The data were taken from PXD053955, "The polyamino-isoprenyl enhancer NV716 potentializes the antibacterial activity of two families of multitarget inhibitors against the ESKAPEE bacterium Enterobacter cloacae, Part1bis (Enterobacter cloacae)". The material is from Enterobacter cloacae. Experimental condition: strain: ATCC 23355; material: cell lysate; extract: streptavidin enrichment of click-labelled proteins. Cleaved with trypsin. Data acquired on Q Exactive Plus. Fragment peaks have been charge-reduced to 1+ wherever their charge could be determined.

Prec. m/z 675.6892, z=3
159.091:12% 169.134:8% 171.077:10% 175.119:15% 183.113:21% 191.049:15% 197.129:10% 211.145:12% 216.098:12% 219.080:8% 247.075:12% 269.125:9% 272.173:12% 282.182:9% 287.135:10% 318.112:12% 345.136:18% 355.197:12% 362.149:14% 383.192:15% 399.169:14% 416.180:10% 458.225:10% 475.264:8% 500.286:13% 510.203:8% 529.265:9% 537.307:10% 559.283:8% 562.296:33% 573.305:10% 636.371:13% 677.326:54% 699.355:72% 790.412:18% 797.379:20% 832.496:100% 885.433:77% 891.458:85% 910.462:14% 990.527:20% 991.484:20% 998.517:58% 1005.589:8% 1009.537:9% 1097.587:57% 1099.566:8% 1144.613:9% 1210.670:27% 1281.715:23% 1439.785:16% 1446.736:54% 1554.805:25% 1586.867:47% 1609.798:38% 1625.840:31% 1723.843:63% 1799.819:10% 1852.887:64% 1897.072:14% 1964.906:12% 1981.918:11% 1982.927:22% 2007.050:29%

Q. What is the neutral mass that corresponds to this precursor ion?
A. That works out to 2024.046 Da: (m/z − 1.00728) × 3.

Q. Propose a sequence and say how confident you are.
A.
1. QSALADSAAIVLWHSATQR, 99%

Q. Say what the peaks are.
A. 175.119 [y1]; 475.264 [y4]; 562.296 [y5]; 699.355 [y6]; 885.433 [y7]; 998.517 [y8]; 1097.587 [y9]; 1210.670 [y10]; 1281.715 [y11]; 1439.785 [y13]; 1554.805 [y14]; 1625.840 [y15]; 216.098 [b2]; 287.135 [b3]; 269.125 [b3-18]; 383.192 [b4-17]; 797.379 [b9-18]; 910.462 [b10-18]; 1009.537 [b11-18]; 1446.736 [b14-17]; 159.091 [imm. W]

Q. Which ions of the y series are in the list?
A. y1, y4, y5, y6, y7, y8, y9, y10, y11, y13, y14 and y15.

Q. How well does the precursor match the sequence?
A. The theoretical m/z is 675.6886, which gives an error of +0.9 ppm.

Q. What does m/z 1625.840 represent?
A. The ion y15 accounts for m/z 1625.840: the last 15 residues (ADSAAIVLWHSATQR), charge 1+.

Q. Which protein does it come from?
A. Formate hydrogenlyase transcriptional activator FlhA (flhA, A0A7H8UGS8), residues 40 to 58.